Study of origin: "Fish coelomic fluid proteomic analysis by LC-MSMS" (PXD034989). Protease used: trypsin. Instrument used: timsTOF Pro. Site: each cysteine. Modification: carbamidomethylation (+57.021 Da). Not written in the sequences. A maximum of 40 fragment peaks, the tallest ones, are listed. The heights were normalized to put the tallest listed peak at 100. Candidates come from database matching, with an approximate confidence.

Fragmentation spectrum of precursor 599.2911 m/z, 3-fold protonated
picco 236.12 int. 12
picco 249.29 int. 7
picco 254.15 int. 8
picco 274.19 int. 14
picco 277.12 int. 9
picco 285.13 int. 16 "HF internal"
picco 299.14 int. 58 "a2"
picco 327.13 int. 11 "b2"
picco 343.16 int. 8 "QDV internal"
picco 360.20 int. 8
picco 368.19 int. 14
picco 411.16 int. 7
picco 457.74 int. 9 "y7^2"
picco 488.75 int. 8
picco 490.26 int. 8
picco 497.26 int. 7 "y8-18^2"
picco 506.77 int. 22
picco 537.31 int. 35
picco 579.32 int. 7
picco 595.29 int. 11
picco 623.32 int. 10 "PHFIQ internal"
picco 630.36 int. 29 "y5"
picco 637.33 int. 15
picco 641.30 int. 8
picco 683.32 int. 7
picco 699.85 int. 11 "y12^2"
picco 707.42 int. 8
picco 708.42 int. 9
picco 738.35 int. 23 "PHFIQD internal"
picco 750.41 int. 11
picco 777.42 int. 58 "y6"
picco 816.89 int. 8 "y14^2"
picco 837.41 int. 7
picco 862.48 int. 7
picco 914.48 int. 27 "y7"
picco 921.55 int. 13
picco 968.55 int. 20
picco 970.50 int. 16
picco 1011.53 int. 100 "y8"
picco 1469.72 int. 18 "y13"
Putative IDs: {"YYAGGCLPHFIQDVR": "almost certain, 99%"}
Mods: only the fixed ones
Calculated mass: 1794.8512 Da
Precursor error: +0.2 ppm
Share of listed intensity explained: 57%
Observed mass: 1794.851 Da
Order not fixed by the main ion series: G4-L7, I11-R15